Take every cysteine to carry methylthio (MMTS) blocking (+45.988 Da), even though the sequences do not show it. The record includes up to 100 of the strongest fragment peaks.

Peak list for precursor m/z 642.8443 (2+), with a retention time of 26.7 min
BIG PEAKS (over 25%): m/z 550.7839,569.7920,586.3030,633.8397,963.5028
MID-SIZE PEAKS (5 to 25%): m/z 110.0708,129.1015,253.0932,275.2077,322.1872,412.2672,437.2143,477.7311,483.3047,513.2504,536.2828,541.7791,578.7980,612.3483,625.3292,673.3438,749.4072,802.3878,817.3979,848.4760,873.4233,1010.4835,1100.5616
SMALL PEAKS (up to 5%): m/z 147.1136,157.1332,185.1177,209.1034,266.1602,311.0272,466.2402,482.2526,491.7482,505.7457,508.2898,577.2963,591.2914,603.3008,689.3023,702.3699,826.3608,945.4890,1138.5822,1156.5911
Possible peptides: {"LAHDVHEAHKK": "secure, 99%"}
Molecular formula: C56H89N19O16
Calculated monoisotopic mass: 1283.6735 Da
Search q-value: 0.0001
Stretches of unproven order: none
Fragment ions:
110.0708  imm H
129.1015  y1-H2O
147.1136  y1
157.1332  a2
209.1034  int AH
253.0932  int HD
266.1602  int HK
275.2077  y2
322.1872  b3
412.2672  y3
437.2143  b4
466.2402  int EAHK
482.2526  y8 2+
483.3047  y4
505.7457  b9 2+
508.2898  a5
536.2828  b5
541.7791  y9-H2O 2+
550.7839  y9 2+
569.7920  b10 2+
577.2963  y10-H2O 2+
586.3030  y10 2+
612.3483  y5
633.8397  precursor-H2O 2+
673.3438  b6
749.4072  y6
802.3878  b7
848.4760  y7
873.4233  b8
945.4890  y8-H2O
963.5028  y8
1010.4835  b9
1100.5616  y9
1138.5822  b10

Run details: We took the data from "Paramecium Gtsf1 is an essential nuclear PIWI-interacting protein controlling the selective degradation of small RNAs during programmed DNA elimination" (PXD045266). The sample analysed here came from Paramecium triaurelia. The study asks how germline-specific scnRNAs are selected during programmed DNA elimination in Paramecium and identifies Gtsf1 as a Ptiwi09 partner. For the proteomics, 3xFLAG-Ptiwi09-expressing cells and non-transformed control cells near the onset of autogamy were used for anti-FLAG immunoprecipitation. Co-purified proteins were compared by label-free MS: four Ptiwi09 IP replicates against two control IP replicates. The sample: strain: 51; material: whole cells; time: about 1.5 h before onset of autogamy; extract: anti-FLAG immunoprecipitation. The protease here was trypsin. MS used: LTQ Orbitrap Elite.